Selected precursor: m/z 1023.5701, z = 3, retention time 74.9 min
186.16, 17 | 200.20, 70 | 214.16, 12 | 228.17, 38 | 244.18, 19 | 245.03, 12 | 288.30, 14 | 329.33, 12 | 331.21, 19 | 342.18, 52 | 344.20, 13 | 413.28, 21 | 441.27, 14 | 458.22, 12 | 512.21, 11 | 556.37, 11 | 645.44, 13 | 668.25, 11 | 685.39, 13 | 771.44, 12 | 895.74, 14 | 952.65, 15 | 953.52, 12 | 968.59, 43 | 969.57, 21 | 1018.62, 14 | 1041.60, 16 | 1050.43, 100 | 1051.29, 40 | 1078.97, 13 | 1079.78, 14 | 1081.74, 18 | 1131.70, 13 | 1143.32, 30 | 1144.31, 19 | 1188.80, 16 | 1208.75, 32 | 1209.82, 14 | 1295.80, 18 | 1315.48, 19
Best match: (cam)-GLNVDEVSVPVIGGHSGVTILPLLSQVSPK (outside chance)
Peak annotations: [(244.18, "y2+"), (331.21, "y3+"), (645.44, "y6+"), (968.59, "y9+"), (1081.74, "y10+"), (1295.80, "y12+"), (895.74, "y18++"), (1050.43, "y21++"), (1143.32, "y23++"), (228.17, "b2+"), (342.18, "b3+"), (441.27, "b4+"), (556.37, "b5+"), (685.39, "b6+"), (200.20, "a2+"), (413.28, "y4-NH3+ or a4+"), (668.25, "b6-NH3+ or y20+++"), (969.57, "y9+ M+1")]

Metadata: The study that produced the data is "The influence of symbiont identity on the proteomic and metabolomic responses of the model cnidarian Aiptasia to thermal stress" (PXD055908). Sampled organism(s): Exaiptasia diaphana. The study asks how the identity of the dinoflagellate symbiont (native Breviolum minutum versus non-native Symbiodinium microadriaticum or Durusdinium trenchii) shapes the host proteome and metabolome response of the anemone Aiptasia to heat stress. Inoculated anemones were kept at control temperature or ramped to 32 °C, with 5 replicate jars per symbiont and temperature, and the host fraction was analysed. Recorded for this sample: material: host tissue fraction (symbionts removed). The proteins were cleaved with trypsin. Which instrument and fragmentation? Orbitrap Fusion Lumos and HCD. MS2 resolution: low (0.5 m/z tolerance).